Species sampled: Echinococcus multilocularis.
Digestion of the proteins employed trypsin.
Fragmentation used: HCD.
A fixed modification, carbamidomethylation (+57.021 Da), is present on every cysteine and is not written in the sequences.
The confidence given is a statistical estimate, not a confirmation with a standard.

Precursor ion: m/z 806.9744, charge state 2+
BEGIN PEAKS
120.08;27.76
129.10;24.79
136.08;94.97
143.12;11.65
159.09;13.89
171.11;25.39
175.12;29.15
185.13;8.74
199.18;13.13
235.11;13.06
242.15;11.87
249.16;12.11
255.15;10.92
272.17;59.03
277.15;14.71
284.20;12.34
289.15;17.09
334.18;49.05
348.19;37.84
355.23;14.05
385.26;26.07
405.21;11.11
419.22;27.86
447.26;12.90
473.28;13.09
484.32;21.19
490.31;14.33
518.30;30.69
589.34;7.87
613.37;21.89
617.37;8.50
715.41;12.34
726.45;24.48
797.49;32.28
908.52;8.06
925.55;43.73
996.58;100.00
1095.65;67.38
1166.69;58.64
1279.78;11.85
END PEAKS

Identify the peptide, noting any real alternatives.
VAYLAVAQALEVIPR (prob. 0.99)

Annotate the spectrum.
136.08 imm(Y), 143.12 a2, 171.11 b2, 175.12 y1, 185.13 int LA, 235.11 int AY, 242.15 int AVA, 249.16 int YL-CO, 255.15 y2-NH3, 272.17 y2, 277.15 int YL, 284.20 int LAV, 334.18 b3, 348.19 int AYL, 355.23 int LAVA, 385.26 y3, 447.26 b4, 484.32 y4, 518.30 b5, 613.37 y5, 617.37 b6, 726.45 y6, 797.49 y7, 908.52 y8-NH3, 925.55 y8, 996.58 y9, 1095.65 y10, 1166.69 y11, 1279.78 y12

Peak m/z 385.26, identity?
That's y3 at m/z 385.26, in other words the last 3 residues (IPR), charge 1+.

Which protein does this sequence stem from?
T-complex protein 1 subunit gamma (EmuJ_000872100, A0A068YCU0), residues 436 to 450.

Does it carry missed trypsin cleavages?
No.

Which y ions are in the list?
y1, y2, y3, y4, y5, y6, y7, y8, y9, y10, y11 and y12.